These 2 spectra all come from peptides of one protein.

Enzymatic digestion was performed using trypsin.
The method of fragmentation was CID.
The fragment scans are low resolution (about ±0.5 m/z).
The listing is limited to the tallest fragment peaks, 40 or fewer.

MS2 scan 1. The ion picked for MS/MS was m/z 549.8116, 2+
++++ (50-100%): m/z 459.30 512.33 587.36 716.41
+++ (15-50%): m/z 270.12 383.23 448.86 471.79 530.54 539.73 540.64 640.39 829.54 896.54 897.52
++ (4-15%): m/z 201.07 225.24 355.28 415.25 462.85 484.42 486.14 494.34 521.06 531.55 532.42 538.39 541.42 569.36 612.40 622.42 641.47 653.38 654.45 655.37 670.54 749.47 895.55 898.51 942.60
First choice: GVLLEGAPGTGK
Confidence: 99%
What each peak is: 459.30 y5, 587.36 y7, 716.41 y8, 829.54 y9, 415.25 y9++, 942.60 y10, 471.79 y10++, 270.12 b3, 383.23 b4, 512.33 b5, 569.36 b6, 640.39 b7, 895.55 b10, 462.85 y10-H2O++, 494.34 b5-H2O, 622.42 b7-H2O, 355.28 a4, 484.42 a5, 612.40 a7, 540.64 parent-H2O++, 641.47 b7 M+1

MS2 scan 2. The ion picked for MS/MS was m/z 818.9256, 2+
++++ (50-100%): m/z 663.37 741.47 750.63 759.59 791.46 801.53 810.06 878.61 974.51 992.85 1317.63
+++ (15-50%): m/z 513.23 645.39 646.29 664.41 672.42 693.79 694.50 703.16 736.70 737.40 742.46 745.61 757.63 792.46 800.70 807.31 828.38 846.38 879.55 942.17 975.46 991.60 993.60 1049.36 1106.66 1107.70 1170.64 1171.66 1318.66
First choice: NESSIDLSKPVFSLT
Confidence: 99%
What each peak is: 663.37 y6, 791.46 y7, 878.61 y8, 991.60 y9, 1106.66 y10, 646.29 b6, 846.38 b8, 974.51 b9, 1170.64 b11, 1317.63 b12, 703.16 b13++, 759.59 b14++, 645.39 y6-H2O, 513.23 b5-H2O, 828.38 b8-H2O, 810.06 parent-H2O++, 664.41 y6 M+1, 879.55 y8 M+1, 975.46 b9 M+1, 1107.70 y10 M+1, 1171.66 b11 M+1, 1318.66 b12 M+1

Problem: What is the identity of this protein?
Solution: ATP-dependent zinc metalloprotease FtsH (ftsH, A0A1M5ZZW6, Butyrivibrio fibrisolvens).

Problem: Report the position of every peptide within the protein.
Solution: GVLLEGAPGTGK (205-216), NESSIDLSKPVFSLT (613-627).

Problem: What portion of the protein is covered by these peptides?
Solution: Covered: 27 of 627 residues = 4%.